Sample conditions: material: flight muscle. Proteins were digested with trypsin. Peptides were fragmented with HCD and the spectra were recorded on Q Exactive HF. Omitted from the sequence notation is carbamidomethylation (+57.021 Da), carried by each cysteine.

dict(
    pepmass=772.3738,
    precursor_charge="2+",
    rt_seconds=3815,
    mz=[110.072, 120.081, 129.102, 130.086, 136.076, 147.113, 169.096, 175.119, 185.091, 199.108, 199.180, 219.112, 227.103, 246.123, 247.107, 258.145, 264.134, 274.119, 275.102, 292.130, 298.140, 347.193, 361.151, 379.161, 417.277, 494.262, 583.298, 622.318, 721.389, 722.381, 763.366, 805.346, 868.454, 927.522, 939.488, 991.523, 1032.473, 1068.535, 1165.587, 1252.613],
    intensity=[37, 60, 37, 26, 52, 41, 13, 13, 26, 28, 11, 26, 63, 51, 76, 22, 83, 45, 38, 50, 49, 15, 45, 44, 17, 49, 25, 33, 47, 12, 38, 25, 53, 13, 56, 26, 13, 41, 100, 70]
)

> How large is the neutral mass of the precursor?
Computed: 1542.733 Da. Method: (m/z − 1.00728) × 2.

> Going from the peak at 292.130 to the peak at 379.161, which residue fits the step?
They sit 87.031 apart, and that matches serine (S) (residue mass 87.032).

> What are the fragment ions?
1165.587 y10 | 264.134 a2 | 1252.613 y11 | 227.103 internal PE | 120.081 imm. F | 939.488 y8 | 868.454 y7 | 136.076 imm. Y | 292.130 b2 | 298.140 internal PEA | 494.262 y4 | 721.389 y6 | 361.151 b3-H2O | 274.119 b2-H2O | 379.161 b3 | 147.113 y1 | 1068.535 y9 | 275.102 b2-NH3 | 763.366 precursor-H2O^2+ | 129.102 y1-H2O | 622.318 y5 | 199.108 internal PE-CO | 185.091 internal SP | 219.112 internal AF | 130.086 y1-NH3 | 805.346 b7-H2O | 583.298 y10^2+ | 258.145 y2-H2O | 347.193 y3 | 1032.473 b9-H2O

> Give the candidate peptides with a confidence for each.
QYSPEAFVQFAEK, high, 99%

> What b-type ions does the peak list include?
b2 and b3.

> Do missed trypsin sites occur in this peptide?
Missed sites: 0.